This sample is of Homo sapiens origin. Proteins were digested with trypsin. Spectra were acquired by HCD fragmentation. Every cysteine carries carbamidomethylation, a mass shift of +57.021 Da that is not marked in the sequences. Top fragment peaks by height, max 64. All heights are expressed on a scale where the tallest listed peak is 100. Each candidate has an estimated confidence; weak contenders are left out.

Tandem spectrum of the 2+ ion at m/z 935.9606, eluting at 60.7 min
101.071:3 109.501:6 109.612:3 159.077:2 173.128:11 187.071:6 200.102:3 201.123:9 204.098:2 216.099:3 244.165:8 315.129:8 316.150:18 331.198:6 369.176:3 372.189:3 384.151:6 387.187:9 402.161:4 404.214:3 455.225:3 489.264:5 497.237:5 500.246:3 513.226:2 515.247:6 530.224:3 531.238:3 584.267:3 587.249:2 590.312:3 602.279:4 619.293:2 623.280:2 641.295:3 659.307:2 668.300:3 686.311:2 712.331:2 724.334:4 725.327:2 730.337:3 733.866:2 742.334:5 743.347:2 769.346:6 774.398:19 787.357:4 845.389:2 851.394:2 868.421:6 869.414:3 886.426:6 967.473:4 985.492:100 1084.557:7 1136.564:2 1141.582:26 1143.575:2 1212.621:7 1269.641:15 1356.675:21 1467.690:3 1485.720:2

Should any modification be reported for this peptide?
Negative.

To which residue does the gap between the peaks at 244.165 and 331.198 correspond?
Between the peaks lies a gap of 87.033, matching serine (S), for which the residue mass is 87.032.

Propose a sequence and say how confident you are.
SIDAQSGAGVPNPSTSASPK
Confidence: 0.99

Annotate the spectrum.
- Imm-Q, 101.071
- internal-SA, 159.077
- a2, 173.128
- internal-DA, 187.071
- internal-AQ, 200.102
- b2, 201.123
- internal-QS, 216.099
- y2, 244.165
- internal-DAQ, 315.129
- b3, 316.150
- y3, 331.198
- b4-H2O, 369.176
- b4, 387.187
- internal-DAQS, 402.161
- y5, 489.264
- b5-H2O, 497.237
- b5, 515.247
- internal-PSTSAS, 531.238
- b6-H2O, 584.267
- y6, 590.312
- b6, 602.279
- b7-H2O, 641.295
- b8-H2O, 712.331
- b8, 730.337
- y16-H2O 2+, 733.866
- b9-H2O, 769.346
- y8, 774.398
- b9, 787.357
- b10-H2O, 868.421
- b10, 886.426
- y10-H2O, 967.473
- y10, 985.492
- y11, 1084.557
- y12, 1141.582
- y13, 1212.621
- y14, 1269.641
- y15, 1356.675

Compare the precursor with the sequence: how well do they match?
theoretical_mz=935.9607; error=-0.1 ppm.

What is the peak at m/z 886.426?
mz=886.426; ion=b10; description=the first 10 residues (SIDAQSGAGV), charge 1+

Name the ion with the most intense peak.
The peak at m/z 985.492 comes from y10, that is, the last 10 residues (PNPSTSASPK), charge 1+.

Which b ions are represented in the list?
b2, b3, b4, b5, b6, b8, b9 and b10.